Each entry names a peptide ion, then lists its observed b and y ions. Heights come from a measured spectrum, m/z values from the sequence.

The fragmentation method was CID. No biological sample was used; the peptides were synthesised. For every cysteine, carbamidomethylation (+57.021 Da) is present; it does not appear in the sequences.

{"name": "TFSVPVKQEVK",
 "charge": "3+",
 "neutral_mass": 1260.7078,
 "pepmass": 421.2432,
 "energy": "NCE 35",
 "peakList": [[147.113, 5, "y1"], [188.116, 1, "y3²⁺"], [246.181, 46, "y2"], [249.123, 65, "b2"], [252.145, 1, "y4²⁺"], [316.192, 3, "y5²⁺"], [336.155, 3, "b3"], [375.224, 2, "y3"], [380.224, 2, "b7²⁺"], [414.253, 68, "y7²⁺"], [435.224, 6, "b4"], [444.253, 3, "b8²⁺"], [463.787, 12, "y8²⁺"], [503.282, 5, "y4"], [507.303, 15, "y9²⁺"], [532.277, 2, "b5"], [558.308, 3, "b10²⁺"], [580.837, 100, "y10²⁺"], [631.345, 9, "b6"], [631.377, 9, "y5"], [730.446, 1, "y6"], [759.440, 1, "b7"], [827.499, 14, "y7"], [887.499, 1, "b8"], [926.567, 1, "y8"], [1016.541, 1, "b9"]]}

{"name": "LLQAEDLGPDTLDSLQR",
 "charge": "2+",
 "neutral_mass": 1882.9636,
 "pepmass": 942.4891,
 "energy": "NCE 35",
 "peakList": [[303.178, 2, "y2"], [355.234, 2, "b3"], [416.262, 2, "y3"], [426.271, 3, "b4"], [474.243, 1, "y8²⁺"], [503.294, 11, "y4"], [551.280, 1, "y10²⁺"], [555.314, 4, "b5"], [618.321, 13, "y5"], [665.336, 1, "y12²⁺"], [670.341, 10, "b6"], [729.857, 1, "y13²⁺"], [731.405, 7, "y6"], [765.376, 7, "y14²⁺"], [783.425, 24, "b7"], [829.405, 13, "y15²⁺"], [832.452, 7, "y7"], [840.446, 24, "b8"], [885.947, 2, "y16²⁺"], [937.499, 1, "b9"], [947.479, 1, "y8"], [1044.532, 60, "y9"], [1052.526, 3, "b10"], [1101.553, 100, "y10"], [1153.573, 3, "b11"], [1214.638, 19, "y11"], [1266.658, 5, "b12"], [1329.664, 18, "y12"], [1381.685, 6, "b13"], [1458.707, 7, "y13"], [1468.717, 1, "b14"], [1529.744, 8, "y14"], [1581.801, 2, "b15"], [1657.803, 1, "y15"], [1709.859, 3, "b16"], [1770.887, 1, "y16"]]}

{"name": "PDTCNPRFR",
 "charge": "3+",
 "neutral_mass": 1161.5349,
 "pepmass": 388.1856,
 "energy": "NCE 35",
 "peakList": [[161.597, 1, "y2²⁺"], [175.119, 1, "y1"], [213.087, 7, "b2"], [288.174, 2, "y4²⁺"], [314.135, 1, "b3"], [322.187, 1, "y2"], [345.196, 2, "y5²⁺"], [421.185, 1, "b7²⁺"], [425.211, 8, "y6²⁺"], [474.165, 1, "b4"], [475.735, 100, "y7²⁺"], [478.288, 1, "y3"], [494.719, 1, "b8²⁺"], [533.248, 71, "y8²⁺"], [575.341, 1, "y4"], [588.208, 1, "b5"], [685.261, 1, "b6"], [689.384, 1, "y5"], [849.415, 1, "y6"]]}

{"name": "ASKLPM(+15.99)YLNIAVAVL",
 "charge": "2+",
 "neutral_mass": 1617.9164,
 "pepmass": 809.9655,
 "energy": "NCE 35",
 "peakList": [[231.170, 1, "y2"], [287.171, 3, "b3"], [302.207, 2, "y3"], [400.255, 8, "b4"], [401.276, 3, "y4"], [472.313, 3, "y5"], [497.308, 1, "b5"], [517.771, 1, "b9²⁺"], [574.313, 2, "b10²⁺"], [585.397, 1, "y6"], [609.831, 5, "b11²⁺"], [644.344, 5, "b6"], [659.365, 27, "b12²⁺"], [694.884, 62, "b13²⁺"], [699.440, 6, "y7"], [730.931, 8, "y13²⁺"], [744.418, 100, "b14²⁺"], [774.447, 1, "y14²⁺"], [812.524, 1, "y8"], [920.491, 16, "b8"], [975.587, 1, "y9"], [1034.534, 6, "b9"], [1122.623, 1, "y10"], [1147.618, 17, "b10"], [1218.655, 9, "b11"], [1219.676, 14, "y11"], [1317.724, 19, "b12"], [1332.760, 3, "y12"], [1388.761, 10, "b13"], [1487.829, 1, "b14"]]}